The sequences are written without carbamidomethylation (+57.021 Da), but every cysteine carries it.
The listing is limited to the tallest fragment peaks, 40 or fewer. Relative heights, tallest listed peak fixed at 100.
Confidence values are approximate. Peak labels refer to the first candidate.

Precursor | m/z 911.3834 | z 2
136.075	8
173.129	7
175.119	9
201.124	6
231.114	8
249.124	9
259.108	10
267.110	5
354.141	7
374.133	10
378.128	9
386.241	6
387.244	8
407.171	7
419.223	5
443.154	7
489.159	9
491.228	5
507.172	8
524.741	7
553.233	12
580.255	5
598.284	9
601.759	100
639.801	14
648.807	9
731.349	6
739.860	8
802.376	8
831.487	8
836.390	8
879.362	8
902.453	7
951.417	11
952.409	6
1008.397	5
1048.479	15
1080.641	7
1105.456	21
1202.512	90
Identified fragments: {"y1 +R": 175.12, "y7": 879.36, "y8 +E": 1008.40, "y9 +P": 1105.46, "y9++": 553.23, "y10 +P": 1202.51, "y10++": 601.76, "b4": 507.17, "b2-H2O": 259.11, "b3-H2O": 374.13, "b4-H2O": 489.16, "a2": 249.12, "internal FDD": 378.13}
Peptide: EFDDLPPEQ[+0.9840]QSEACR
Match confidence: less likely, 20%
Other contenders: EFDDLPPEQQ[+0.9840]SEACR, less likely, 20%
Precursor neutral mass: 1820.752 Da

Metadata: Organisms in this study: Caenorhabditis elegans and Homo sapiens. Proteolytic enzyme: trypsin. Note that the data were acquired on Q Exactive HF with HCD fragmentation.